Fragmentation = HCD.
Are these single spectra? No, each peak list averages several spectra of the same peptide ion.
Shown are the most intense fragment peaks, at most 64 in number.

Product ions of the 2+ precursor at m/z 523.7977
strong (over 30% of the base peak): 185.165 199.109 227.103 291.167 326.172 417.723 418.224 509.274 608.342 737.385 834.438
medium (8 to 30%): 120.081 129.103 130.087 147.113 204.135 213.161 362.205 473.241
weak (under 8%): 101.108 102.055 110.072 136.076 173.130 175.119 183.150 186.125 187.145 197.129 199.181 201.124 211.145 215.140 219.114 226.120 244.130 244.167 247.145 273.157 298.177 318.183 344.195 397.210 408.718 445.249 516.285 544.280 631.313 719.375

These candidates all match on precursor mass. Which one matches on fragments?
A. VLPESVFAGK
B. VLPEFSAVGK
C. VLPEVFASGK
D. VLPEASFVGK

Answer: C
Compare the matched b and y ions: 7 for A, 7 for B, 10 for C and 7 for D.

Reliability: 0.99
Fragment matches: 147.113 y1, 204.135 y2, 291.167 y3, 362.205 y4, 509.274 y5, 608.342 y6, 737.385 y7, 834.438 y8, 417.723 y8++, 213.161 b2, 129.103 y1-H2O, 130.087 y1-NH3, 186.125 y2-H2O, 273.157 y3-H2O, 344.195 y4-H2O, 719.375 y7-H2O, 408.718 y8-H2O++, 185.165 a2, 183.150 internal LP-CO, 199.109 internal PE-CO, 211.145 internal LP, 219.114 internal FA, 227.103 internal PE, 247.145 internal VF, 318.183 internal VFA, 326.172 internal PEV, 473.241 internal PEVF, 544.280 internal PEVFA, 631.313 internal PEVFAS, 101.108 immonium K, 102.055 immonium E, 120.081 immonium F